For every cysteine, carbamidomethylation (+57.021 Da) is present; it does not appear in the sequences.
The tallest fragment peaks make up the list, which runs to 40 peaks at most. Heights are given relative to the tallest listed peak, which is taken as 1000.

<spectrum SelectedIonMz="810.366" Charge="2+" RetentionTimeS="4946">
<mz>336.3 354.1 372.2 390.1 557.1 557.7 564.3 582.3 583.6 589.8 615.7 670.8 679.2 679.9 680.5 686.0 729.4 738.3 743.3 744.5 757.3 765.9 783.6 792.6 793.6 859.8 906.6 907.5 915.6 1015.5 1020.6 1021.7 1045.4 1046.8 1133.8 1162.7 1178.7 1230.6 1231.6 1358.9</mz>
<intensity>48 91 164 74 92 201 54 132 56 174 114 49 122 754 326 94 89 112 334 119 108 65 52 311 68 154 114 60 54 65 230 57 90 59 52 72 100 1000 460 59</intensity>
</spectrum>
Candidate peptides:
1) GSSGTPINYWGSHWA | high, 99%
Chemical formula: C74H98N20O22
Monoisotopic mass: 1618.7165 Da
Backbone bonds with an ion: 8 of 14
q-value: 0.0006
Order taken from the database: G1-S2, S3-T5, G11-W14
Fragment ions: {"1230.6": "y(10)", "1231.6": "y(10) M+1", "743.3": "y(6)", "1020.6": "y(8)", "372.2": "b(5)-H2O", "582.3": "b(7)-H2O", "744.5": "y(6) M+1", "906.6": "y(7)", "615.7": "y(10)^2", "738.3": "y(13)^2", "686.0": "y(12)-H2O^2", "557.1": "y(5)", "1045.4": "b(10)-H2O", "729.4": "y(13)-H2O^2", "390.1": "b(5)", "765.9": "b(14)^2", "907.5": "y(7) M+1", "1021.7": "y(8) M+1", "1133.8": "y(9)"}

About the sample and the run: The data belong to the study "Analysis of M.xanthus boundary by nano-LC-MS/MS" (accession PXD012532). Sample: Myxococcus xanthus DK 1622. Recorded for this sample: strain: DK1622; material: colony cells from interaction zone; medium: CTT agar (1.5%); pairing: wild type with wild type (non-boundary); genotype: wild type. The digest was prepared with trypsin. Mass spectrometer LTQ Orbitrap Velos, fragmentation CID. Expect fragment mass errors of up to 0.5 m/z.